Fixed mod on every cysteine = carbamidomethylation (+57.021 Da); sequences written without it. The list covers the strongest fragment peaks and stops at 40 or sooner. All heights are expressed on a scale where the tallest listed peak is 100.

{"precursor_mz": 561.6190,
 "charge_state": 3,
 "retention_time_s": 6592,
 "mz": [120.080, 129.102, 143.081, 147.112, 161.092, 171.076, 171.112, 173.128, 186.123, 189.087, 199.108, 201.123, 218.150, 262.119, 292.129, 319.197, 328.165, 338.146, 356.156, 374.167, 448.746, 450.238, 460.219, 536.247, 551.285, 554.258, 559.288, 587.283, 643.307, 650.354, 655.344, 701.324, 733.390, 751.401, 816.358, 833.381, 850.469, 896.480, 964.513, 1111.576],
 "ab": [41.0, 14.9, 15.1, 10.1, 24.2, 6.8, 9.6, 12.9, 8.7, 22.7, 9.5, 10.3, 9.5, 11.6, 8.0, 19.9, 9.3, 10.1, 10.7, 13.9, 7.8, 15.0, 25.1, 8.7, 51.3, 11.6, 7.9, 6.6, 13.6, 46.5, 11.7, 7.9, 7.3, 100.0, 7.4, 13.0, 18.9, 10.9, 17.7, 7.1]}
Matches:
1. STGGAPTFNVTVTMTAK (prob. 0.99)
Calculated monoisotopic mass: 1681.8345 Da | Error: +0.4 ppm | Bonds covered: 12 of 16 | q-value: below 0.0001 | Source protein: Profilin-1 (Pfn1, P62962) | Residues: 92-108 | Protein's organism: Mus musculus | Measured neutral mass: 1681.835 Da
Peak labels: 147.112 y1; 218.150 y2; 319.197 y3; 450.238 y4; 551.285 y5; 650.354 y6; 751.401 y7; 850.469 y8; 964.513 y9; 1111.576 y10; 655.344 y12^2; 189.087 b2; 374.167 b5; 833.381 b9; 129.102 y1-H2O; 201.123 y2-NH3; 733.390 y7-H2O; 171.076 b2-H2O; 356.156 b5-H2O; 554.258 b7-H2O; 701.324 b8-H2O; 816.358 b9-NH3; 161.092 a2; 171.112 int. PT-CO; 199.108 int. PT; 262.119 int. FN; 460.219 int. PTFN; 559.288 int. PTFNV; 120.080 Imm-F

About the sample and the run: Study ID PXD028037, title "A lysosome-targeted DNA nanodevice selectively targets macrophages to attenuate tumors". The sample analysed here came from Mus musculus. Cleaved with trypsin. For these measurements the instrument was Orbitrap Fusion Lumos and fragmentation was done by HCD.